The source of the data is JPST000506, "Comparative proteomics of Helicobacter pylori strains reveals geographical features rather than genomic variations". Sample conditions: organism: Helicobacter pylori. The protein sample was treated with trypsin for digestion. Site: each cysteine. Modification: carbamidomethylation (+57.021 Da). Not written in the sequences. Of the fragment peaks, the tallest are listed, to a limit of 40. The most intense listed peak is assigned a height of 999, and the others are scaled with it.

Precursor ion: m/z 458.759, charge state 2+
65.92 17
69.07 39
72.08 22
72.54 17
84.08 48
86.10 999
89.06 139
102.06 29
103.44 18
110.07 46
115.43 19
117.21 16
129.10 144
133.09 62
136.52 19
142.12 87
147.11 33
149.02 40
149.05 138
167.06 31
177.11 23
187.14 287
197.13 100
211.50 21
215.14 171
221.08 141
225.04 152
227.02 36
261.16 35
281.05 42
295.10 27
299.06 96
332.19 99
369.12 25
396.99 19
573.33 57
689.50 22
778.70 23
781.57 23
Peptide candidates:
1) ITELQANK: 0.98
PTMs: none | Molecular formula: C39H69N11O14 | Monoisotopic mass: 915.5025 Da | Protein: 3-hydroxyacyl-[acyl-carrier-protein] dehydratase FabZ (fabZ, A0A0J8JTU1) | Protein positions: 33-40 | Species: Helicobacter pylori | Measured neutral mass: 915.503 Da
Peak assignments:
  86.10 imm. L/I
  187.14 a(2)
  215.14 b(2)
  129.10 y(1)-H2O
  197.13 b(2)-H2O
  332.19 y(3)
  573.33 y(5)
  84.08 imm. K-NH3
  261.16 y(2)
  147.11 y(1)
  102.06 imm. E